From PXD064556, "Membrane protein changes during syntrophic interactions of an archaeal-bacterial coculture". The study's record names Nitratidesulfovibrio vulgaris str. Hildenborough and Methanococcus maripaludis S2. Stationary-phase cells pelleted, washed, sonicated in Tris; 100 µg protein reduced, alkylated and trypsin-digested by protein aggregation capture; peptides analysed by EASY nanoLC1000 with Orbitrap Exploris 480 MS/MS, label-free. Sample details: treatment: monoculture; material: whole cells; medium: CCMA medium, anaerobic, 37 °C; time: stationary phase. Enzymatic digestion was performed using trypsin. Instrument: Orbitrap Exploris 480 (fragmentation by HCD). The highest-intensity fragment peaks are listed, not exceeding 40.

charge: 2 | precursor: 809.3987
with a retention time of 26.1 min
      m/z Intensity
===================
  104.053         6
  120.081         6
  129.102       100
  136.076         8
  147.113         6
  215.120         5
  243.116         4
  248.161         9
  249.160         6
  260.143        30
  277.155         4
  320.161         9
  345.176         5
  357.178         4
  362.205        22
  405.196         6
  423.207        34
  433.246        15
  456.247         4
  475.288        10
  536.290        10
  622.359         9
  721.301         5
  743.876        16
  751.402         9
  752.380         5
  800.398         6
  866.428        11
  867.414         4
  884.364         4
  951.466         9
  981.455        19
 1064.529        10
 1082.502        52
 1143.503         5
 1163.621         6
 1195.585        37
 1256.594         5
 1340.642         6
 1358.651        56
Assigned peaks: {"y1-H2O": 129.102, "y11": 1358.651, "y9": 1082.502, "y10": 1195.585, "b3": 423.207, "b2": 260.143, "y3": 362.205, "y8": 981.455, "y12^2": 743.876, "y7": 866.428, "b4": 536.290, "y4": 475.288, "y6": 751.402, "y2": 248.161, "y5": 622.359, "imm Y": 136.076, "internal-YL-CO": 249.160, "b3-H2O": 405.196, "imm F": 120.081, "y11-H2O": 1340.642, "p-H2O^2": 800.398, "y1": 147.113, "imm M": 104.053, "b9": 1143.503, "b10": 1256.594, "y3-NH3": 345.176, "b2-NH3": 243.116, "internal-YL": 277.155}
Sequences that fit: {"MKYLTDDEFINTK": "99%"}
Theoretical neutral mass: 1616.7756 Da
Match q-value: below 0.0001
From protein: A-type ATP synthase subunit A (atpA, Q6LYE7)
Protein positions: 557-569
Protein's organism: Methanococcus maripaludis
Residues whose order the peaks leave open: none
Likely also present: GVEAVVIGKFNNTDR/2 at m/z 809.93, with b4 357.178, b5 456.247, y8 951.466, y10 1163.621